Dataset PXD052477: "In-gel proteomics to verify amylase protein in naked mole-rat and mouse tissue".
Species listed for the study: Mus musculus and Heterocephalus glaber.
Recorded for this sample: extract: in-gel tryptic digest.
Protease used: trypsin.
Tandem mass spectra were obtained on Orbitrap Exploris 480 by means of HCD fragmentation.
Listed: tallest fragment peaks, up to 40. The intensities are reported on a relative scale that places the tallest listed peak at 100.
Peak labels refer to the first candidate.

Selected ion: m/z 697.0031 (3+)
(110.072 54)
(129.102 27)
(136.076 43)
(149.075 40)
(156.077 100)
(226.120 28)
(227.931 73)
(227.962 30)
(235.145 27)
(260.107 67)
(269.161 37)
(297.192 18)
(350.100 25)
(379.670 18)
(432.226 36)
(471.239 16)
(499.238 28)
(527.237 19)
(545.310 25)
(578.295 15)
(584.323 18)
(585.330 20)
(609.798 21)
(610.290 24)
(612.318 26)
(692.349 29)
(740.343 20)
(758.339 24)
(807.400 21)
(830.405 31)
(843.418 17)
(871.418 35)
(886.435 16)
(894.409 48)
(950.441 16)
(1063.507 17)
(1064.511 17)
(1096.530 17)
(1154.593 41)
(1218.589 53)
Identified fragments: 156.077: y1; 269.161: y2; 432.226: y3; 545.310: y4; 692.349: y5; 894.409: y7; 1064.511: y9; 1218.589: y11; 609.798: y11++; 260.107: b2; 758.339: b6; 379.670: b6++; 871.418: b7; 1096.530: b10; 830.405: y7-CH4SO; 1154.593: y11-CH4SO; 843.418: a7; 226.120: int PGA; 350.100: int SDM[Oxidation]; 499.238: int IM[Oxidation]TH; 110.072: imm(H); 136.076: imm(Y)
Best match: MQIM[Oxidation]THLPGAVSDM[Oxidation]IYIH
Confidence in the match: firm
Mods: oxidation on M4 and oxidation on M14 | Monoisotopic mass: 2087.9842 Da | Precursor error: +1.5 ppm | Intensity explained: 64% | From protein: D-beta-hydroxybutyrate dehydrogenase, mitochondrial (Bdh1, G5ALD6) | Position in protein: 327-344 | Order not fixed by the main ion series: M1-Q2, I3-H6, P8-G9, S12-D13